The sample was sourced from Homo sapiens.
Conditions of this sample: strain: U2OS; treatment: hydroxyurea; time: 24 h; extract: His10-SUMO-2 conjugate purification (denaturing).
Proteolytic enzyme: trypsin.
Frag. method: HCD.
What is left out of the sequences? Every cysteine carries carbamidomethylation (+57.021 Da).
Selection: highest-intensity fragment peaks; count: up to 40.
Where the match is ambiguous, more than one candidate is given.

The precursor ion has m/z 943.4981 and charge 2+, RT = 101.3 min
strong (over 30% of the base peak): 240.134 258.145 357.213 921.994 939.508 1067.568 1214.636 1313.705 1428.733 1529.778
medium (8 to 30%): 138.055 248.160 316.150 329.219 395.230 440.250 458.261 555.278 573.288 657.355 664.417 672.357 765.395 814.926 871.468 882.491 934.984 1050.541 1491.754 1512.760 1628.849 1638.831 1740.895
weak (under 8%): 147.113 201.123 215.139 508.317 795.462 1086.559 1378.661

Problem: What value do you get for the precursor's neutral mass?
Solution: 1884.982 Da, found by subtracting 1.00728 from the m/z and multiplying the difference by 2.

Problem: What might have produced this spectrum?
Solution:
  [+43.0058]-TIVTDVFQGSMRIFTK, probability 99%

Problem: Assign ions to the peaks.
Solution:
y1	147.113
y2	248.160
y3	395.230
y4	508.317
y5	664.417
y6	795.462
y7	882.491
y8	939.508
y9	1067.568
y10	1214.636
y11	1313.705
y11^2+	657.355
y12	1428.733
y13	1529.778
y13^2+	765.395
y14	1628.849
y14^2+	814.926
y15^2+	871.468
b2	258.145
b3	357.213
b4	458.261
b5	573.288
b6	672.357
b13	1491.754
b14	1638.831
y9-NH3	1050.541
y13-NH3	1512.760
b2-H2O	240.134
b4-H2O	440.250
b5-H2O	555.278
a3	329.219
prec-NH3^2+	934.984
VT internal	201.123
VTD internal	316.150

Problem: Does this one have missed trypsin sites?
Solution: No cut occurred after R12, so the count is 1.